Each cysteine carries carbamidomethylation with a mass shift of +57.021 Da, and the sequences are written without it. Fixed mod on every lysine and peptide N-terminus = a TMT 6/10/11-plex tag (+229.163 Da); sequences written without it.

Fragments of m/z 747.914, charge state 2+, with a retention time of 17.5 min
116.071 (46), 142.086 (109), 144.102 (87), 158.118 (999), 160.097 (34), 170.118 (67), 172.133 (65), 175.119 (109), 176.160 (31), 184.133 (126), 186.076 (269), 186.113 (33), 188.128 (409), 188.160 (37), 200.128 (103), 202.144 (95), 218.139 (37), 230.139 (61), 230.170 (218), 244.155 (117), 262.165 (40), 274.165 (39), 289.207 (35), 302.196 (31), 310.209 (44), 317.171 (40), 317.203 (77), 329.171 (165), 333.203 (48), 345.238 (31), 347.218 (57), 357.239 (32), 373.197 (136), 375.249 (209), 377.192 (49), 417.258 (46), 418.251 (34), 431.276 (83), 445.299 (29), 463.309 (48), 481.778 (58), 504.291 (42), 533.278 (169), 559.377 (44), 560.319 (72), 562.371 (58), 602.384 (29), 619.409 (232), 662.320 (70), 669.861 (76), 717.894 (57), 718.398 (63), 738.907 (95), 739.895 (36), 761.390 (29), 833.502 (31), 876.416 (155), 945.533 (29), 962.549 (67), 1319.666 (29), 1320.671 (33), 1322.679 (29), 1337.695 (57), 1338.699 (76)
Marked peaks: 175.12 -> y1, 619.41 -> y3, 833.50 -> y5, 417.26 -> y5(2+), 962.55 -> y6, 481.78 -> y6(2+), 317.20 -> b1, 418.25 -> b2, 533.28 -> b3, 662.32 -> b4, 761.39 -> b5, 876.42 -> b6, 602.38 -> y3-NH3, 289.21 -> a1, 738.91 -> prec-H2O(2+), 230.17 -> cleaved tag
Sequences that fit:
1. STDEVDSKR [confident]
Explained intensity: 24% | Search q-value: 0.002 | Protein's organism: Mus musculus | Precursor neutral mass: 1493.813 Da | Stretches of unproven order: S7-K8

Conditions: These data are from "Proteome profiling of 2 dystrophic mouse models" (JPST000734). Species of origin: Mus musculus. The sample: strain: C57BL/6 background; material: tibialis anterior muscle; health: mixed: healthy and Duchenne muscular dystrophy models; time: 16 weeks of age; multiplexed genotypes: wild type, mdx, mdx52 (3 mice each); fraction: IEF fraction 50. The protease used was trypsin. Instrument used: Q Exactive. Fragmentation used: HCD.